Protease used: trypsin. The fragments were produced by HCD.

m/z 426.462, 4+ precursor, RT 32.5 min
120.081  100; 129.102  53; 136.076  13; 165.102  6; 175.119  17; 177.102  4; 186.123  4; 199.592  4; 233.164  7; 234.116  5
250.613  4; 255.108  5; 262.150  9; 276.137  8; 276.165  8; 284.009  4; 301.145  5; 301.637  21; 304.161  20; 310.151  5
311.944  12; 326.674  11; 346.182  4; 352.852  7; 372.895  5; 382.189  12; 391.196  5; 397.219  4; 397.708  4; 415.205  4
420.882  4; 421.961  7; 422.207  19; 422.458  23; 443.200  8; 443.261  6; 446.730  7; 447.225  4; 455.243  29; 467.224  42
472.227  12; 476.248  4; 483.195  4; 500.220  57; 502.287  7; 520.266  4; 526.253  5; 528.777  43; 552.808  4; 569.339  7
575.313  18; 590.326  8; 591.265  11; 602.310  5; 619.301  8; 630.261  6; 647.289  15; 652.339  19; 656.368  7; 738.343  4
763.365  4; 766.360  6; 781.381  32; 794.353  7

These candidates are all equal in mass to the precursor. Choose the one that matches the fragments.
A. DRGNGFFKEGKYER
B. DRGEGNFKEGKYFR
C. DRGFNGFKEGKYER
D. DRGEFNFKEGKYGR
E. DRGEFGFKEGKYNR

A.

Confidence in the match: secure
Peaks accounted for: 120.08 [Imm-F], 136.08 [Imm-Y], 175.12 [y1], 186.12 [internal GK], 234.12 [y3++], 250.61 [b5++], 255.11 [b2-NH3], 304.16 [y2], 326.67 [y5++], 352.85 [y8+++], 382.19 [y6-H2O++], 391.20 [y6++], 397.71 [y13++++], 415.21 [a4], 420.88 [y10+++], 421.96 [parent-H2O++++], 422.21 [parent-NH3++++], 422.46 [parent-NH3++++ iso1], 443.20 [b4], 443.26 [internal KEGK], 446.73 [y7-NH3++], 455.24 [y7++], 467.22 [y3], 472.23 [a5], 483.20 [b5-NH3], 500.22 [b5], 520.27 [y8-NH3++], 526.25 [b9++], 528.78 [y8++], 602.31 [y9++], 630.26 [b6-NH3], 647.29 [b6], 652.34 [y5], 763.37 [y6-H2O], 766.36 [a7], 781.38 [y6], 794.35 [b7]